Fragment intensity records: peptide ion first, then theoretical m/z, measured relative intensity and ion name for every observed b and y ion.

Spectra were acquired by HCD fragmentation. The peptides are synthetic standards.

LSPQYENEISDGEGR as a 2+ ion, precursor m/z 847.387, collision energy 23
747.329=100 "y13^2"
620.263=6 "y6"
790.845=5 "y14^2"
1268.539=5 "y11"
1105.476=4 "y10"
976.433=4 "y9"
733.348=3 "y7"
418.204=3 "y4"
232.140=2 "y2"
589.298=2 "b5"
862.390=2 "y8"
718.341=1 "b6"
533.231=1 "y5"
1074.510=1 "b9"
201.123=1 "b2"
426.235=1 "b4"
961.426=1 "b8"
1493.650=1 "y13"
698.802=1 "y12^2"
1396.598=1 "y12"
1276.569=1 "b11"
1462.633=1 "b13"
832.384=1 "b7"
361.183=1 "y3"
1161.542=1 "b10"
175.119=1 "y1"

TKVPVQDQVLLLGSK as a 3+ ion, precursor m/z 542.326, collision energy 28
630.419=100 "y6"
517.334=60 "y5"
729.487=60 "y7"
230.150=41 "b2"
648.880=35 "y12^2"
698.414=35 "y13^2"
404.250=35 "y4"
329.218=32 "b3"
972.572=31 "y9"
896.484=27 "b8"
525.340=25 "b5"
291.166=24 "y3"
448.745=21 "b8^2"
147.113=20 "y1"
327.203=16 "b6^2"
498.280=13 "b9^2"
768.425=12 "b7"
653.398=12 "b6"
995.552=9 "b9"
426.271=9 "b4"
234.145=8 "y2"
384.716=7 "b7^2"
1100.631=6 "y10"
550.819=6 "y10^2"
600.353=5 "y11^2"
486.790=5 "y9^2"

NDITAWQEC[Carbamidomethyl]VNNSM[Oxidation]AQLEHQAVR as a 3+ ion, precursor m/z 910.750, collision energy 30
230.077=100 "b2"
343.161=76 "b3"
610.342=41 "y5"
1108.502=30 "y18^2"
444.209=29 "b4"
739.385=26 "y6"
951.433=25 "y16^2"
1015.463=24 "y17^2"
175.119=24 "y1"
852.469=23 "y7"
473.283=22 "y4"
1194.545=21 "y20^2"
345.224=20 "y3"
1144.021=20 "y19^2"
886.912=18 "y15^2"
757.362=17 "y13^2"
1051.564=16 "y9"
515.246=15 "b5"
980.527=15 "y8"
1513.718=11 "y13"
1285.632=9 "y11"
701.325=9 "b6"
643.320=9 "y11^2"
274.187=8 "y2"
1399.675=7 "y12"
806.897=6 "y14^2"
700.341=5 "y12^2"
1198.600=5 "y10"
1612.786=4 "y14"
829.384=3 "b7"
526.286=3 "y9^2"

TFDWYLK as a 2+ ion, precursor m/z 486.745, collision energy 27
724.366=100 "y5"
871.435=25 "y6"
609.340=19 "y4"
249.123=17 "b2"
260.197=10 "y2"
423.260=9 "y3"
147.113=8 "y1"
436.221=6 "y6^2"
364.150=5 "b3"
713.293=1 "b5"
550.230=1 "b4"
826.377=1 "b6"

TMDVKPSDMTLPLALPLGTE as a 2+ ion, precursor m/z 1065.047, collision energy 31
516.266=100 "y5"
1219.570=16 "b11"
629.350=13 "y6"
348.122=11 "b3"
910.524=10 "y9"
1613.828=8 "b15"
447.191=6 "b4"
1500.744=5 "b14"
306.130=5 "y3"
148.060=5 "y1"
874.398=3 "b8"
575.286=3 "b5"
658.815=3 "b12^2"
1106.486=3 "b10"
233.095=3 "b2"
249.108=3 "y2"
750.875=2 "b14^2"
1429.707=2 "b13"
1005.438=1 "b9"
715.357=1 "b13^2"
610.289=1 "b11^2"
991.521=1 "b19^2"
553.746=1 "b10^2"
807.417=1 "b15^2"

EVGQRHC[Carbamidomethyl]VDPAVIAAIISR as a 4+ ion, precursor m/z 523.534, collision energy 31
674.825=100 "b12^2"
625.291=81 "b11^2"
559.356=51 "y5"
630.393=46 "y6"
375.235=37 "y3"
488.319=30 "y4"
541.246=28 "b9^2"
731.367=24 "b13^2"
766.886=12 "b14^2"
175.119=11 "y1"
262.151=10 "y2"
589.772=9 "b10^2"
1081.484=9 "b9"
743.477=8 "y7"
802.404=5 "b15^2"
966.457=3 "b8"
372.242=3 "y7^2"
244.663=3 "y4^2"
229.118=3 "b2"
483.732=2 "b8^2"
761.414=2 "y14^2"
434.198=2 "b7^2"

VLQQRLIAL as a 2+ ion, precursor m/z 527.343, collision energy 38
841.525=100 "y7"
132.102=46 "y1"
625.378=44 "b5"
203.139=41 "y2"
713.467=41 "y6"
738.462=40 "b6"
213.160=27 "b2"
954.609=22 "y8"
313.193=22 "b5^2"
851.546=17 "b7"
585.408=13 "y5"
922.583=8 "b8"
369.735=5 "b6^2"
341.218=5 "b3"
469.277=2 "b4"
316.223=1 "y3"
421.266=1 "y7^2"

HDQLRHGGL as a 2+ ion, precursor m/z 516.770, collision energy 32
895.474=100 "y8"
780.448=66 "y7"
253.093=58 "b2"
650.337=17 "b5"
383.204=16 "y4"
652.389=14 "y6"
539.305=14 "y5"
132.102=9 "y1"
448.241=8 "y8^2"
422.712=8 "b7^2"
381.152=7 "b3"

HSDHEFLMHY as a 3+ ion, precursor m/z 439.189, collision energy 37
225.098=100 "b2"
182.081=70 "y1"
319.140=68 "y2"
303.617=57 "b5^2"
340.125=49 "b3"
377.151=46 "b6^2"
477.184=35 "b4"
606.227=32 "b5"
239.096=30 "b4^2"
753.295=23 "b6"
450.181=14 "y3"
866.379=8 "b7"
433.693=7 "b7^2"
420.191=4 "y6^2"

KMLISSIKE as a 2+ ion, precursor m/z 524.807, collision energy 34
276.155=100 "y2"
563.304=41 "y5"
789.472=40 "y7"
148.060=29 "y1"
920.512=28 "y8"
676.388=24 "y6"
773.459=23 "b7"
660.375=23 "b6"
373.227=22 "b3"
486.311=19 "b4"
260.143=14 "b2"
389.239=12 "y3"
476.271=12 "y4"
573.343=6 "b5"
901.554=2 "b8"
451.281=1 "b8^2"
287.175=1 "b5^2"

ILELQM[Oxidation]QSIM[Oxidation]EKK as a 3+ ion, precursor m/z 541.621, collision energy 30
698.844=100 "y11^2"
755.386=93 "y12^2"
227.175=50 "b2"
634.323=48 "y10^2"
1026.496=22 "y8"
751.402=22 "y6"
577.781=21 "y9^2"
275.208=21 "y2"
147.113=19 "y1"
879.460=18 "y7"
551.286=13 "y4"
356.218=12 "b3"
513.752=9 "y8^2"
1154.554=9 "y9"
404.250=8 "y3"
664.370=4 "y5"

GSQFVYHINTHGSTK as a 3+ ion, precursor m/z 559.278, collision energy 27
702.357=100 "y12^2"
579.289=33 "y10^2"
628.823=27 "y11^2"
497.757=20 "y9^2"
766.386=15 "y13^2"
145.061=14 "b2"
744.363=10 "y7"
857.448=8 "y8"
273.119=8 "b3"
1157.570=5 "y10"
529.273=5 "y5"
630.321=5 "y6"
392.214=4 "y4"
429.227=4 "y8^2"
994.506=4 "y9"

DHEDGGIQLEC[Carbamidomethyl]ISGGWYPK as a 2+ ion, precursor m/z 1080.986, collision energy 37
253.093=100 "b2"
244.166=89 "y2"
611.206=39 "b6"
382.136=35 "b3"
852.348=30 "b8"
724.290=28 "b7"
147.113=21 "y1"
407.229=19 "y3"
497.163=17 "b4"
794.383=11 "y7"
965.432=10 "b9"
1094.475=9 "b10"
707.351=8 "y6"
1067.498=8 "y9"
1196.541=7 "y10"
1254.505=6 "b11"
554.184=5 "b5"
1568.665=4 "b15"
593.308=3 "y4"
650.330=3 "y5"
1309.625=2 "y11"
1367.590=2 "b12"
547.741=1 "b10^2"